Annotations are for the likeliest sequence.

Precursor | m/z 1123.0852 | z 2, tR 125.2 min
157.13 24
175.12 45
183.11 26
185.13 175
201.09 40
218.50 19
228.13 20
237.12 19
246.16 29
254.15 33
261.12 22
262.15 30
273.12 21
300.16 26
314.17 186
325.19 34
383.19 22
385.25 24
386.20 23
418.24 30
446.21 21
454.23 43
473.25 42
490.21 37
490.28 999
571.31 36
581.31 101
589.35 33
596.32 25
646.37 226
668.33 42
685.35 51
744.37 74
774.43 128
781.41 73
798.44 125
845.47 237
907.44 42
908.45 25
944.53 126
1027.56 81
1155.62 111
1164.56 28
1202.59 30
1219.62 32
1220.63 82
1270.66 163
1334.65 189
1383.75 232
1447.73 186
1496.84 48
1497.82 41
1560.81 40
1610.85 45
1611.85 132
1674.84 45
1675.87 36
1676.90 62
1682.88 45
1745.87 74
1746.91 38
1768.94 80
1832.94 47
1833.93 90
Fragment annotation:
175.12  y1 +R
246.16  y2 +A
490.28  y4 +PF
589.35  y5 +V
646.37  y6 +G
774.43  y7 +Q
845.47  y8 +A
944.53  y9 +V
1219.62  y11 +QM[Oxidation]
1334.65  y12 +D
1447.73  y13 +I
1560.81  y14 +I
1674.84  y15 +N
1832.94  y17 +SA
185.13  b2 +LA
314.17  b3 +E
571.31  b6 +VSA
685.35  b7 +N
798.44  b8 +I
473.25  y4-NH3
1027.56  y10-CH4SO
1155.62  y11-CH4SO
1202.59  y11-NH3
1768.94  y17-CH4SO
908.45  y17-NH3^2+
668.33  b7-NH3
781.41  b8-NH3
157.13  a2
201.09  internal AE
228.13  internal NI
254.15  internal GVP
273.12  internal SAN
300.16  internal AEV
386.20  internal SANI
1833.93  y17 isotope
Matches:
1) LAEVSANIIDQM[Oxidation]VAQGVPFAR, probability 0.99
Molecular formula: C98H161N27O31S
Calculated mass: 2244.1573 Da
Error: -0.6 ppm
Backbone bonds with an ion: 16 of 20
Organism: Bdellovibrio bacteriovorus
Observed mass: 2244.156 Da
Order not shown by the fragments: L1-A2, S5-A6, Q11-M12, P18-F19

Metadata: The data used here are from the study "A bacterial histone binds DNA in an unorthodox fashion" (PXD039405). Sample conditions: organism: Bdellovibrio bacteriovorus; material: cells; extract: whole cell extract; method: Q Exactive, HCD, 120 min gradient. Proteins were subjected to digestion with trypsin. Fragmentation technique: HCD.